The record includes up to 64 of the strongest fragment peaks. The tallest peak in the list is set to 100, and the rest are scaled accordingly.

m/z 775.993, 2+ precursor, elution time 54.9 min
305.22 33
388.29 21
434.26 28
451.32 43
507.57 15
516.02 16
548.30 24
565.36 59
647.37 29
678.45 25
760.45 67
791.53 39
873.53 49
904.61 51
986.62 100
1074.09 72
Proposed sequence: (+304.21)-ENVILINK(+304.21) [confident]
Molecular formula: C58[13C]14H125N13[15N]4O19
Matched intensity: 82%
From protein: Large subunit GTPase 1 homolog (LSG1, Q9H089)
Protein positions: 206-213
Taxon: Homo sapiens
Order not shown by the fragments: none
Peaks accounted for: whole tag (305.22), b1 (434.26), y1 (451.32), b2 (548.30), y2 (565.36), b3 (647.37), y3 (678.45), b4 (760.45), y4 (791.53), b5 (873.53), y5 (904.61), b6 (986.62)

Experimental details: Source organism: Homo sapiens. Experimental condition: run type: fraction series; extract: whole proteome (no phospho-enrichment); tmt channels: vehicle (DMSO) or ALK inhibitor (AL1), monoculture or coculture with fibroblasts, 4 replicates each; fraction: 18. Digestion: trypsin. For these measurements the instrument was Q Exactive.